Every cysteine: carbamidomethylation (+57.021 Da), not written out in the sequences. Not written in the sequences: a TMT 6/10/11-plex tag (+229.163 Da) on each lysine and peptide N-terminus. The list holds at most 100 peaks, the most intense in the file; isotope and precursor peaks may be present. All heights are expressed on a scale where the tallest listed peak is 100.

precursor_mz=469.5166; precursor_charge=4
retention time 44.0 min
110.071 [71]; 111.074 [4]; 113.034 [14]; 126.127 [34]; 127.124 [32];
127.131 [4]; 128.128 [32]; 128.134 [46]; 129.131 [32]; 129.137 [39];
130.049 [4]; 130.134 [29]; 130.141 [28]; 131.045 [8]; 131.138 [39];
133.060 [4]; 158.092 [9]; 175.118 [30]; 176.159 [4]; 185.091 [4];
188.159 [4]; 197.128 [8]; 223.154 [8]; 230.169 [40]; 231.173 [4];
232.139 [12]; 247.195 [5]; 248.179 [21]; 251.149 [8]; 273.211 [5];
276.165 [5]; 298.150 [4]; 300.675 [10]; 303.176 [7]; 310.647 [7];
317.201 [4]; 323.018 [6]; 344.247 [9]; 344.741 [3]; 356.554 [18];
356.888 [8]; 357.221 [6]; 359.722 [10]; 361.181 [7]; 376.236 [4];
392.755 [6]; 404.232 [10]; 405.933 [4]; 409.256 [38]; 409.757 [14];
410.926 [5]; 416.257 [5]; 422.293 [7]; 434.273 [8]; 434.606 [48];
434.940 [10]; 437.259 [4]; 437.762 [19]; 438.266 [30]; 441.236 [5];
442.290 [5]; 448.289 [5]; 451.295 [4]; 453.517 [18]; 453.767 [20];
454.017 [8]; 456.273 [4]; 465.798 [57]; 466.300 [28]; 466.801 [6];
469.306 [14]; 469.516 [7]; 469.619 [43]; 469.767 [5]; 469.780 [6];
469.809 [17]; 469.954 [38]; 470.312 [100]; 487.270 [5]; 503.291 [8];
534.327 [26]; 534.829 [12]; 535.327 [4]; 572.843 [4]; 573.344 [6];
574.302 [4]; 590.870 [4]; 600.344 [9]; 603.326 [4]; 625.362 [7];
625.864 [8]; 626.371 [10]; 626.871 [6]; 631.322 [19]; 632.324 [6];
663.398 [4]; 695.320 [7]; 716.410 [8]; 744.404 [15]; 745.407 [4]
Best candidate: SSM[+15.9949]SGLHLVKQ[+0.9840]GR
Match probability: 0.99
Modified residues: oxidation on M3 and deamidation on Q11 | Elemental formula: C74[13C]8H141N21[15N]2O24S | Calculated mass: 1874.0450 Da | Precursor mass error: -4.1 ppm | Intensity explained: 59% | Backbone bonds with an ion: 10 of 12 | Organism: Mus musculus | Residues whose order the peaks leave open: M3-G5
Peak assignments:
110.071 imm. H
111.074 imm. H M+1
126.127 reporter
127.124 reporter
127.131 reporter
128.128 reporter
128.134 reporter
129.131 reporter
129.137 reporter
130.134 reporter
130.141 reporter
131.138 reporter
158.092 y1-NH3
175.118 y1
230.169 intact tag
231.173 intact tag M+1
232.139 y2
317.201 b1
356.554 y7+++
356.888 y7+++ M+1
357.221 y7+++ M+2
359.722 y4++
361.181 y3
376.236 a2
404.232 b2
409.256 y5++
409.757 y5++ M+1
453.517 precursor-CH4SO++++
453.767 precursor-CH4SO++++ M+1
454.017 precursor-CH4SO++++ M+2
465.798 y6++
466.300 y6++ M+1
466.801 y6++ M+2
469.516 precursor++++
469.767 precursor++++ M+1
487.270 b3-CH4SO
534.327 y7++
534.829 y7++ M+1
535.327 y7++ M+2
574.302 b4-CH4SO
590.870 y8++
631.322 b5-CH4SO
632.324 b5-CH4SO M+1
695.320 b5
744.404 b6-CH4SO
745.407 b6-CH4SO M+1

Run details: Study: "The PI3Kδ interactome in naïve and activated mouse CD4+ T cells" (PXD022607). Sample origin: Mus musculus. Recorded for this sample: material: CD4+ T cell blasts; extract: streptavidin affinity purification; mixed: p110δ-AviTag vs control pull-down, unstimulated vs TCR-stimulated. The proteins had been digested by trypsin. Note that the data were acquired on Q Exactive Plus with HCD fragmentation.